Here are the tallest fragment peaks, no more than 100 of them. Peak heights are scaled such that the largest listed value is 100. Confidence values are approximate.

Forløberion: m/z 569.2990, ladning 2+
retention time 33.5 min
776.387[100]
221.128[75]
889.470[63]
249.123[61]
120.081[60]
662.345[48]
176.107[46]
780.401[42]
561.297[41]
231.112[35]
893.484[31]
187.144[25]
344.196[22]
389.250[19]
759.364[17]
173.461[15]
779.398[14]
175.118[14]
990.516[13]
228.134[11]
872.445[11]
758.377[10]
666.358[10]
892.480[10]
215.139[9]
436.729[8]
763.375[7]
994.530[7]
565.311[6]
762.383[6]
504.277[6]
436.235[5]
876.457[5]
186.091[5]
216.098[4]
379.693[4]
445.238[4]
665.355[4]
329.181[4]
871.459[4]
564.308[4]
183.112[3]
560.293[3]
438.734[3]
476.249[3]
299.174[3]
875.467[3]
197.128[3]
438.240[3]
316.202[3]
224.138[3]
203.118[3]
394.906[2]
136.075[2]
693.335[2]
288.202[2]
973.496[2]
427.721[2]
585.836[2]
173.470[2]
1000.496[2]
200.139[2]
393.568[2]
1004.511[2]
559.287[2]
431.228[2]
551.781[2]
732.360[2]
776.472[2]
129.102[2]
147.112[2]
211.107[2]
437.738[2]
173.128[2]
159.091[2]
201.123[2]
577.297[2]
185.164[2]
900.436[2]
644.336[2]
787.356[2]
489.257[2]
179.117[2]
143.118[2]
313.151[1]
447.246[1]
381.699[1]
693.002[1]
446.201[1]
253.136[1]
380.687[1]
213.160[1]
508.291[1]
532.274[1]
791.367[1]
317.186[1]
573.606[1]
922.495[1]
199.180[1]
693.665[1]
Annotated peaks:
y(1)	175.118
y(2)	288.202
y(3)	389.250
y(4)	504.277
y(5)	561.297
y(6)	662.345
y(7)	776.387
y(8)	889.470
y(8)++	445.238
y(9)	990.516
b(2)	249.123
b(4)	476.249
b(5)	577.297
y(6)-H2O	644.336
y(7)-H2O	758.377
y(7)-NH3	759.364
y(7)-H2O++	379.693
y(8)-H2O	871.459
y(8)-NH3	872.445
y(8)-H2O++	436.235
y(8)-NH3++	436.729
y(9)-NH3	973.496
b(2)-H2O	231.112
b(3)-H2O	344.196
b(5)-H2O	559.287
a(2)	221.128
prec-H2O++	560.293
internal TI-CO	187.144
internal TI-H2O	197.128
internal IN-CO	200.139
internal TI	215.139
internal NT	216.098
internal IN	228.134
internal TIN	329.181
Imm-F	120.081
Plausible peptides:
  FTINTGDTIR, probability 0.99
Chemical formula: C49H80N14O17 | Calculated monoisotopic mass: 1136.5826 Da | Error: +0.8 ppm | Share of listed intensity explained: 69% | Cleavages seen: 9 of 9

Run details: The enzyme used for digestion was trypsin. Setup: Orbitrap Fusion, HCD.